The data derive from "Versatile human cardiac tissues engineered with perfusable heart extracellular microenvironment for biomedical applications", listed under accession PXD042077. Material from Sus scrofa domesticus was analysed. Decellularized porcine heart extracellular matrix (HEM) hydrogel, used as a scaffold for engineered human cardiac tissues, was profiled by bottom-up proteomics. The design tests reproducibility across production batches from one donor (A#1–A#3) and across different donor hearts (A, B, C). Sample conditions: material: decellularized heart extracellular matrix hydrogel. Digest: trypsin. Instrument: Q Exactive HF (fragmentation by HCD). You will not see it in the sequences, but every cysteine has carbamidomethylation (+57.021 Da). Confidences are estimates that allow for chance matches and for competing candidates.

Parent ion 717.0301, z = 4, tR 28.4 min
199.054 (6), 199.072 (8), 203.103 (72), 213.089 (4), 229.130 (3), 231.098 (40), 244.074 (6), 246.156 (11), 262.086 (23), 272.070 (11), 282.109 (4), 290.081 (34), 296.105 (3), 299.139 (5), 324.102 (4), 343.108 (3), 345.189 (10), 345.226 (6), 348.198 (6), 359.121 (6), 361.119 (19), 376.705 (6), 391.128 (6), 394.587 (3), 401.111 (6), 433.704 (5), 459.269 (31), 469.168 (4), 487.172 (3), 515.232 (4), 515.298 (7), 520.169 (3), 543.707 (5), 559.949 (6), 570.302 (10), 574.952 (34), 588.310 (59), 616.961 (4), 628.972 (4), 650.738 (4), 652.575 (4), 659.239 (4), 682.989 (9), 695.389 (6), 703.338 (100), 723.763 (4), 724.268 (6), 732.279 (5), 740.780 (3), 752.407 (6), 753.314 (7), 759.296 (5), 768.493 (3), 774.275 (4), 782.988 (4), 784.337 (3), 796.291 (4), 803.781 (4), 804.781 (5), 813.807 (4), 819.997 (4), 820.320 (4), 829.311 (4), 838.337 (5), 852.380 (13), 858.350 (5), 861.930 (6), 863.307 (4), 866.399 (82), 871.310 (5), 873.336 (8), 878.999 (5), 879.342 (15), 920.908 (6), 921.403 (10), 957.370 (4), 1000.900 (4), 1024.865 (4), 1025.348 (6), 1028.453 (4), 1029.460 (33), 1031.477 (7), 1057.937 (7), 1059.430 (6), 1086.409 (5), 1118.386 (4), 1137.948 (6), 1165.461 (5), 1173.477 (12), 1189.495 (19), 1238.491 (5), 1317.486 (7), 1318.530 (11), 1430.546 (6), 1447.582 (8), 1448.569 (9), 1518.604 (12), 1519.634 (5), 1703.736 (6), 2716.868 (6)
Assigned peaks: {"a2": 203.10, "b2-H2O": 213.09, "y2-NH3": 229.13, "b2": 231.10, "y2": 246.16, "int. EC-CO": 262.09, "int. EC-H2O": 272.07, "int. EC": 290.08, "int. CY-CO": 296.11, "int. CY": 324.10, "int. CEA-H2O": 343.11, "y3": 345.23, "int. DEN": 359.12, "int. CEA": 361.12, "b3": 391.13, "y7++": 433.70, "y4": 459.27, "y8++": 515.23, "b4": 520.17, "y5-H2O": 570.30, "y5": 588.31, "y6": 703.34, "b13++": 774.28, "y14++": 852.38, "y7": 866.40, "y21+++": 879.00, "y15++": 920.91, "y15++ isotope": 921.40, "y16++": 1000.90, "y8": 1029.46, "y17++": 1057.94, "y18++": 1137.95, "y19++": 1173.48, "y9": 1189.50, "y10": 1318.53, "y11-NH3": 1430.55, "y11": 1447.58, "y12": 1518.60, "y14": 1703.74}
Best candidate: TECEACNCHGKAEECYYDENVAR (confident)
Mods: only the fixed ones
Molecular formula: C113H169N35O45S4
Monoisotopic mass: 2864.0895 Da
Error: +0.6 ppm
Explained intensity: 67%